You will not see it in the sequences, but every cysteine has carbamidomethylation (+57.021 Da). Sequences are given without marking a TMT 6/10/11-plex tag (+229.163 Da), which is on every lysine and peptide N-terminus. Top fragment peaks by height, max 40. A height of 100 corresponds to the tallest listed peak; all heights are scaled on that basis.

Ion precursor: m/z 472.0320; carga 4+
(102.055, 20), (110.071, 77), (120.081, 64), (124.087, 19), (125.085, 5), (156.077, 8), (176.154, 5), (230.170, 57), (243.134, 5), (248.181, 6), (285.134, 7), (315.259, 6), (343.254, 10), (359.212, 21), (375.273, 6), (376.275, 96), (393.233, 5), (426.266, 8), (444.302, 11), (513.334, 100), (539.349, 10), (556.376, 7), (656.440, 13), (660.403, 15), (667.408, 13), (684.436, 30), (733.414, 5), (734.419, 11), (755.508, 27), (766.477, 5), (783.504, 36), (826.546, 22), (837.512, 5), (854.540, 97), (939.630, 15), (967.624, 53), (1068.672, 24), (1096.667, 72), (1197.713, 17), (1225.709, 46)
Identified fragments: y1 376.275 | y2 513.334 | y3 660.403 | b3 556.376 | b4 684.436 | b5 783.504 | b6 854.540 | b7 967.624 | b8 1096.667 | b9 1225.709 | b2-NH3 426.266 | b3-NH3 539.349 | b4-NH3 667.408 | b5-NH3 766.477 | b6-NH3 837.512 | a4 656.440 | a5 755.508 | a6 826.546 | a7 939.630 | a8 1068.672 | a9 1197.713 | int(LE) 243.134 | int(FH) 285.134 | immonium E 102.055 | immonium H 110.071 | immonium F 120.081 | tag ion 230.170
ID: RGLQVALEEFHK
Confidence in the match: 0.99
Modified residues: only the fixed ones | Formula: C80[13C]8H143N21[15N]2O22 | Calculated monoisotopic mass: 1884.0987 Da | Error: +0.1 ppm | Bonds covered: 9 of 11 | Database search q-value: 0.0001 | Source protein: Retinoic acid receptor responder protein 2 (RARRES2, Q99969) | Organism: Homo sapiens | Precursor neutral mass: 1884.099 Da

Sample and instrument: The sample material stems from Homo sapiens. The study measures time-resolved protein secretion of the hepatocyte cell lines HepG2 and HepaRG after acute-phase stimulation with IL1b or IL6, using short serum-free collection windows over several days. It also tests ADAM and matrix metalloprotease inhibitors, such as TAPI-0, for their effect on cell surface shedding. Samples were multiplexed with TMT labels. Sample details: material: secretome (cell culture supernatant). Enzyme used for proteolysis: trypsin. Instrument: Q Exactive.